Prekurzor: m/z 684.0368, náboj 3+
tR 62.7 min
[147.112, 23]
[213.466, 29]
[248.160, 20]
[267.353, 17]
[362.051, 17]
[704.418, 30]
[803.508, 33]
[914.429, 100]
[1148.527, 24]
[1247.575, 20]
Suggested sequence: NSIRQDAEYAVVKNTLTK
Posterior probability: 0.90
Modifications: none
Calculated monoisotopic mass: 2049.0855 Da
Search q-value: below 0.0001
Precursor neutral mass: 2049.089 Da
Residues the ladder does not order: N1-E8, Y9-A10, K13-L16
Peaks accounted for: 147.112 y(1), 248.160 y(2), 704.418 y(6), 914.429 b(8), 1148.527 b(10)

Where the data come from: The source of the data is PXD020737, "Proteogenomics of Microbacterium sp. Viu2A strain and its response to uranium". Origin (species): Microbacterium sp. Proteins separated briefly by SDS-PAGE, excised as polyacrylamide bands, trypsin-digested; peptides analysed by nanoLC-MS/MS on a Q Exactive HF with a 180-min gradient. The sample: strain: Viu2A. Peptides were produced with trypsin as the protease. Spectra were acquired on Q Exactive HF.